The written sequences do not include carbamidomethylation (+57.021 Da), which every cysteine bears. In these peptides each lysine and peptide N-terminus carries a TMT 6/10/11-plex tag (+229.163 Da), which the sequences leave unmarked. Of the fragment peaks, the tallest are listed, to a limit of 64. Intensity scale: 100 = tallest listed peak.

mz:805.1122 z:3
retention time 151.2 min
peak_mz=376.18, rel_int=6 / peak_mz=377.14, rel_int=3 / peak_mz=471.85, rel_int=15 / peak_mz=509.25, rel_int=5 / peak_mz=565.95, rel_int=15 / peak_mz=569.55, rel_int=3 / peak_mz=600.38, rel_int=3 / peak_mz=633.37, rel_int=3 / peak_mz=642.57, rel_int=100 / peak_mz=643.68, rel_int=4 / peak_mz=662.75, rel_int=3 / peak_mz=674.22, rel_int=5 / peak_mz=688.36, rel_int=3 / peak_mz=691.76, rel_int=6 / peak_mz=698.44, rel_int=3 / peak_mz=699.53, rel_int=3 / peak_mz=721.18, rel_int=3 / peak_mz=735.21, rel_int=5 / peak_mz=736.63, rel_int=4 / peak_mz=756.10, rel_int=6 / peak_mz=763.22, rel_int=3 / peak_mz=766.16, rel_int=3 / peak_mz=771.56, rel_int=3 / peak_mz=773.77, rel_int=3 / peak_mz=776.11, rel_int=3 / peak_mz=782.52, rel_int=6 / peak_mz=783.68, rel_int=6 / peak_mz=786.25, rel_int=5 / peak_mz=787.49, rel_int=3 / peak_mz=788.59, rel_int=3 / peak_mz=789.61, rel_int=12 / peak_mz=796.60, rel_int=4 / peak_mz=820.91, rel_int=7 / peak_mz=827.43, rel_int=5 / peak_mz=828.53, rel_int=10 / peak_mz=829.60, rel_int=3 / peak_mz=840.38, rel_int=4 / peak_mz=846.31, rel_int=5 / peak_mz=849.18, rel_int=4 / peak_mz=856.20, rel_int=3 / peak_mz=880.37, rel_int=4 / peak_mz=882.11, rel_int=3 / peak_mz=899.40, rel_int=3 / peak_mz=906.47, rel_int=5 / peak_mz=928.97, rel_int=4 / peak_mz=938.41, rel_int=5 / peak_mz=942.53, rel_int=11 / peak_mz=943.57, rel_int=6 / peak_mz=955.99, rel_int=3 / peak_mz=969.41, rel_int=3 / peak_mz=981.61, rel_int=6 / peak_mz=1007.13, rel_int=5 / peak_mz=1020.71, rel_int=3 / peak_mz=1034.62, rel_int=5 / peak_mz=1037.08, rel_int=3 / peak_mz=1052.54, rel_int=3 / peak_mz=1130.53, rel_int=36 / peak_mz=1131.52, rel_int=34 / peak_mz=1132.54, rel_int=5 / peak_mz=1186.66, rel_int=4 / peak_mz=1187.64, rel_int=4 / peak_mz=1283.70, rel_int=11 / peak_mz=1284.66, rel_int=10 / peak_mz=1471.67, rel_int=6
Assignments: y1+ (376.18), y7+ (942.53), y7++ (471.85), y9+ (1186.66), y10+ (1283.70), y10++ (642.57), y12++ (756.10), b9+ (1130.53), b9++ (565.95), b11++ (662.75), b12+ (1471.67), b14++ (828.53), y6-H2O+ (827.43), y7+ 13C (943.57), y10+ 13C (1284.66)
Sequence: AGVDYAPNLPPFPSPADVK - 0.90
PTMs: only the fixed ones
Molecular formula: C107[13C]8H175N23[15N]2O31
Monoisotopic mass: 2412.3095 Da
Error: +2.2 ppm
From protein: Tensin-3 (TNS3, Q68CZ2)
Location: 798-816
Neutral mass: 2412.315 Da
Order taken from the database: A1-P7, N8-L9, P13-S14, P15-V18

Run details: The biological material was derived from Homo sapiens. Protease used: trypsin. The spectra come from Orbitrap Fusion, and fragmentation was by CID. Low-resolution MS/MS; allow 0.5 m/z on fragment masses.